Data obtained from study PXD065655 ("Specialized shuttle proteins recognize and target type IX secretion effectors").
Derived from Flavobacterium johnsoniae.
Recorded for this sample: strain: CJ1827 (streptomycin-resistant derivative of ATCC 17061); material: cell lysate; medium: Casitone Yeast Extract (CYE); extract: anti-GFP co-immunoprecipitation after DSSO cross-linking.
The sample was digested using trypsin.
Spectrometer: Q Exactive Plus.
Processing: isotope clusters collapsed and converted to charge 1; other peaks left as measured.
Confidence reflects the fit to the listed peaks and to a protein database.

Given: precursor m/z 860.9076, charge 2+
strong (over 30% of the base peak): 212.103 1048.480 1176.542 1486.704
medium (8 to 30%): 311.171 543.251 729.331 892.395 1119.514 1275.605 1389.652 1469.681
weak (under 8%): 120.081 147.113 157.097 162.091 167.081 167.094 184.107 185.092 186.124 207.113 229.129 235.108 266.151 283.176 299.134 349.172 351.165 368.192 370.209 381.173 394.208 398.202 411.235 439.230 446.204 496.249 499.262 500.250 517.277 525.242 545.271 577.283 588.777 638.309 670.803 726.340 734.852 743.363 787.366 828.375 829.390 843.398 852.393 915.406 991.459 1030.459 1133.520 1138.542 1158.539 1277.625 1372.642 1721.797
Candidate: FSPNVGAGVYWH(cam)SDK
Match probability: 75%
Neutral mass: 1719.801 Da
Fragment assignments:
m/z 1486.704: y13
m/z 1176.542: y10
m/z 212.103: internal PN
m/z 1048.480: y8
m/z 1275.605: y11
m/z 311.171: internal PNV
m/z 543.251: y4
m/z 892.395: y6
m/z 1389.652: y12
m/z 729.331: y5
m/z 1119.514: y9
m/z 1469.681: y13-NH3
m/z 349.172: y3
m/z 184.107: internal PN-CO
m/z 991.459: y7
m/z 545.271: b5
m/z 787.366: y14(2+)
m/z 207.113: a2
m/z 439.230: internal PNVGA
m/z 120.081: F immonium
m/z 235.108: b2
m/z 734.852: y13-H2O(2+)
m/z 368.192: internal PNVG
m/z 167.081: internal SP-H2O
m/z 525.242: y4-H2O
m/z 517.277: a5
m/z 398.202: internal SPNV
m/z 588.777: y10(2+)
m/z 638.309: y11(2+)
m/z 1372.642: b12
m/z 852.393: p-NH3(2+)
m/z 496.249: internal PNVGAG
m/z 299.134: internal SPN
m/z 446.204: b4
m/z 147.113: y1
m/z 157.097: internal VG
m/z 185.092: internal SP
m/z 1158.539: y10-H2O